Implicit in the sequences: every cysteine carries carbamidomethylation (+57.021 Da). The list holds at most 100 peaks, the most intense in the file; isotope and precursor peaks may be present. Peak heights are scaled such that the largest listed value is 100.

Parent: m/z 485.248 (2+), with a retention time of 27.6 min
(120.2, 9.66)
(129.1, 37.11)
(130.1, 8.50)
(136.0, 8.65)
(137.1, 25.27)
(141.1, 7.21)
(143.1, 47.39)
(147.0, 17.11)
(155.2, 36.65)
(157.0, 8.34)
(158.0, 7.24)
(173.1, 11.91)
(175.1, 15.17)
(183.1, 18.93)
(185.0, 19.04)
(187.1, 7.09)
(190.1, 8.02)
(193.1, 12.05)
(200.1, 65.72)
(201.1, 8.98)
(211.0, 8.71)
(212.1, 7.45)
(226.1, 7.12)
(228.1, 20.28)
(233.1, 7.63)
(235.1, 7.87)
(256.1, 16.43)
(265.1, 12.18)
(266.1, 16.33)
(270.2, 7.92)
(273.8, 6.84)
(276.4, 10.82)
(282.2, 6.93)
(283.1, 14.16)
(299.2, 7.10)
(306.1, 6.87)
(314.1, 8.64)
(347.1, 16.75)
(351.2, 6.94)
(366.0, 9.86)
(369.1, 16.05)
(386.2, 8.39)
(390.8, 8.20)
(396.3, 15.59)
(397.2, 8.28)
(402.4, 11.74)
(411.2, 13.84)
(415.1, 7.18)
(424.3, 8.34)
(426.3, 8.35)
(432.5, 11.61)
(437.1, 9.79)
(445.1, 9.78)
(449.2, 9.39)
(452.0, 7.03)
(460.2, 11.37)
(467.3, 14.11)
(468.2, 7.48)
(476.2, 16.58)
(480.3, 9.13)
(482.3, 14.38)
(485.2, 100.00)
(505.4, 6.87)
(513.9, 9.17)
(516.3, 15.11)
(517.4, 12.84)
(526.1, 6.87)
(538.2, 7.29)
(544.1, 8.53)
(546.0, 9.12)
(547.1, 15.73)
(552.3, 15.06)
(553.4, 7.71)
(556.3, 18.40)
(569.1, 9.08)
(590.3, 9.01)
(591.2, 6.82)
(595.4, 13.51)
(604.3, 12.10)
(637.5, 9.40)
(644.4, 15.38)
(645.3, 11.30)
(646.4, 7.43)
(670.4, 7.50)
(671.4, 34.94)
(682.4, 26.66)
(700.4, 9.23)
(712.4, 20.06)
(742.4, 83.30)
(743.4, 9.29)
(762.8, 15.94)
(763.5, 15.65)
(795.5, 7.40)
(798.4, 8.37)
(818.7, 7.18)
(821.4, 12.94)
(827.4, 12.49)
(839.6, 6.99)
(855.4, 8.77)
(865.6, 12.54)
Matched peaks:
  155.2 y(1)
  283.1 y(2)
  396.3 y(3)
  556.3 y(4)
  671.4 y(5)
  742.4 y(6)
  855.4 y(7)
  228.1 b(2)
  299.2 b(3)
  137.1 y(1)-H2O
  282.2 b(3)-NH3
  798.4 b(7)-NH3
  200.1 a(2)
  743.4 y(6) isotope
Interpretation: NLADCLQK[Label:13C(6)15N(2)] [99%]
Modified residues: a heavy SILAC label on K8
Explained intensity: 25%
Bonds covered: 7 of 7
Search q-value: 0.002
Source protein: Large ribosomal subunit protein mL62 (MRPL58, Q14197)
Position in protein: 146-153
Neutral mass: 968.481 Da
Order taken from the database: none

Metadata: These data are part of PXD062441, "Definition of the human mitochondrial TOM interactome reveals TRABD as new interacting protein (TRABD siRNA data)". Sample origin: Homo sapiens. SILAC-labelled HEK293 Flp-In T-REx cells, siRNA knockdown for 72 h, equal lysate amounts mixed, urea lysis, reduction/alkylation, tryptic in-solution digestion; Vanquish Neo UHPLC coupled to Orbitrap Ascend Tribrid. Conditions of this sample: strain: HEK293 Flp-In T-REx; material: whole cell lysate; medium: SILAC DMEM high glucose with 10% dialyzed FBS; time: 72 h after siRNA transfection; silac mix: TRABD siRNA versus non-targeting siRNA. Protein cleavage by trypsin. MS/MS on Orbitrap Ascend, fragmentation by HCD. Low-resolution MS/MS; allow 0.5 m/z on fragment masses.